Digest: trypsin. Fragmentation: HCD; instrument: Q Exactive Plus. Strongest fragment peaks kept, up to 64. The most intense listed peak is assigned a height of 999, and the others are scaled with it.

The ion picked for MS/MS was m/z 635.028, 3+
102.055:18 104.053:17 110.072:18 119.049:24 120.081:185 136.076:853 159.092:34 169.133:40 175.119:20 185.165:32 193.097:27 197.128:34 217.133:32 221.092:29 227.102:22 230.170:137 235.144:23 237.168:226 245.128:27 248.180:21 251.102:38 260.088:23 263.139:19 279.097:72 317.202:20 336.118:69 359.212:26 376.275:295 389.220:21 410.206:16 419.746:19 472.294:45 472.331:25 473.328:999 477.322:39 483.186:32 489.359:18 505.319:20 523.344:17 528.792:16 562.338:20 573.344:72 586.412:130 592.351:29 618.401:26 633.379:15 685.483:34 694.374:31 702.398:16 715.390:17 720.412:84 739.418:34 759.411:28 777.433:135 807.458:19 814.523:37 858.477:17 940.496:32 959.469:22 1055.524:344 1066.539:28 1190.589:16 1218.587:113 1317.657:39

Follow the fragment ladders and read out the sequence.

Precursor m/z = 635.028, charge = 3+, neutral mass = 1902.062 Da.

In the y series, reading runs from the C-terminus and begins at water plus a proton (19.018):
y1 376.275: +357.257 = K(+229.16)
y2 473.328: +97.053 = P
y3 586.412: +113.084 = L/I
y4 685.483: +99.071 = V
MH+ - last y ion: 1217.59 = an unread stretch

Stepping through the b ions from the N-terminus, beginning from a proton (1.007):
b1 359.212: +358.205 = E with the terminal +229.16
b2 472.294: +113.082 = L/I
b3 573.344: +101.050 = T
b4 720.412: +147.068 = F
b5 777.433: +57.021 = G
b6 940.496: +163.063 = Y
b7 1055.524: +115.028 = D
b8 1218.587: +163.063 = Y
b9 1317.657: +99.070 = V
Whole peptide (MH+, less water) minus the last b ion: 567.40 = an unread stretch

Matched to [TMT6plex]-ELTFGYDYVIPK[TMT6plex], 1902.054 Da calc. Telling L from I takes more than these masses.

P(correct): 0.99
Marked peaks: immonium E = 102.06; immonium F = 120.08; immonium Y = 136.08; internal-GY-CO = 193.10; internal-GY = 221.09; cleaved tag = 230.17; internal-YV-CO = 235.14; y2(2+) = 237.17; internal-YD-CO = 251.10; internal-YV = 263.14; internal-YD = 279.10; internal-GYD = 336.12; b1 = 359.21; y1 = 376.28; b2 = 472.29; y2 = 473.33; internal-FGYD = 483.19; b3 = 573.34; y3 = 586.41; y4 = 685.48; b4-H2O = 702.40; b4 = 720.41; b5 = 777.43; b6 = 940.50; b7 = 1055.52; a8 = 1190.59; b8 = 1218.59; b9 = 1317.66